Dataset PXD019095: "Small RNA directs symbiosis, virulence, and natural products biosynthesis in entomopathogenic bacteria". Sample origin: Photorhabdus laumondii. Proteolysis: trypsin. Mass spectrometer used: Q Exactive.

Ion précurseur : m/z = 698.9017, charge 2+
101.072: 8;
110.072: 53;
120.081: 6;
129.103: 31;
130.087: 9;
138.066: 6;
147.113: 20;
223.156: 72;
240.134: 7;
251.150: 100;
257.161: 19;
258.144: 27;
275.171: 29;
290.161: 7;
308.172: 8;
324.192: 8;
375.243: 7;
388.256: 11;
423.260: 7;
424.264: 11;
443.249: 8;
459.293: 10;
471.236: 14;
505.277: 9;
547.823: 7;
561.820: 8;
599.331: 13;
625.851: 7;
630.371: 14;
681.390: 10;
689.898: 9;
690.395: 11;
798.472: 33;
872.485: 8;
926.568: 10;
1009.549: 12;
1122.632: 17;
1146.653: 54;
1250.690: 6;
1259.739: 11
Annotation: 147.11 = y1 +K; 275.17 = y2 +Q; 388.26 = y3 +L; 459.29 = y4 +A; 798.47 = y7 +PEI; 926.57 = y8 +K; 1146.65 = y10 +GY; 1259.74 = y11 +L; 630.37 = y11++; 251.15 = b2 +HL; 308.17 = b3 +G; 471.24 = b4 +Y; 599.33 = b5 +K; 1009.55 = b9; 505.28 = b9++; 1122.63 = b10 +L; 561.82 = b10++; 1250.69 = b11 +Q; 625.85 = b11++; 129.10 = y1-H2O; 130.09 = y1-NH3; 257.16 = y2-H2O; 258.14 = y2-NH3; 290.16 = b3-H2O; 223.16 = a2; 689.90 = precursor-H2O++; 690.40 = precursor-NH3++; 101.07 = imm Q; 110.07 = imm H
Top candidate: HLGYKPEIALQK (99%)
Modifications: none; Monoisotopic mass: 1395.7874 Da; Precursor error: +1.0 ppm; Intensity explained: 88%; Bonds covered: 9 of 11; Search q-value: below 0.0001; Protein's organism: Photorhabdus laumondii; Residues whose order the peaks leave open: P6-I8